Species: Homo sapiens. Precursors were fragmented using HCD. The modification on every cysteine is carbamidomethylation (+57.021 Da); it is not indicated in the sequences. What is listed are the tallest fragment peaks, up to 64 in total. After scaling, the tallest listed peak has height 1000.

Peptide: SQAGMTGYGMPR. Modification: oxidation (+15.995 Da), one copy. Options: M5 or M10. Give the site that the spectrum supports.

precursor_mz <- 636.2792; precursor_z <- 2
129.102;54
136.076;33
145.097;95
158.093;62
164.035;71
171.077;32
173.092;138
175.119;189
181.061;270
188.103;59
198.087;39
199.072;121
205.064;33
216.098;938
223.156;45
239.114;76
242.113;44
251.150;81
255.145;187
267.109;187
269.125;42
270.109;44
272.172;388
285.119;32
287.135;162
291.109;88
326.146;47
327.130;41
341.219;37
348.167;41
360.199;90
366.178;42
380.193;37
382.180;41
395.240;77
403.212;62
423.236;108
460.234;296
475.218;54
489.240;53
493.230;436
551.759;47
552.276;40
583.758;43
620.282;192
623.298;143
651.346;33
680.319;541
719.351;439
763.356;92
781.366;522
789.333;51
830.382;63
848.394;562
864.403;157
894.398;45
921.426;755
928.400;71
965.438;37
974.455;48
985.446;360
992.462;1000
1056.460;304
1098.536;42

It is M5, and not M10, that fits y4+ at 460.234, y6+ at 680.319 and y7+ at 781.366. SQAGM(ox)TGYGMPR, modified at M5.

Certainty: 99%
Peak labels: y1+ 175.119, y2+ 272.172, y3+ 403.212, y4+ 460.234, y5+ 623.298, y6+ 680.319, y7+ 781.366, y8+ 928.400, y10+ 1056.460, b2+ 216.098, b3+ 287.135, y1-NH3+ 158.093, y2-NH3+ 255.145, y7-H2O+ 763.356, y7-H2O++ 382.180, y8-CH4SO+ 864.403, y9-CH4SO+ 921.426, y10-CH4SO+ 992.462, y11-H2O++ 583.758, b2-H2O+ 198.087, b2-NH3+ 199.072, b3-H2O+ 269.125, b3-NH3+ 270.109, b4-H2O+ 326.146, b4-NH3+ 327.130, a2+ 188.103, GM(ox) internal 205.064, imm Y 136.076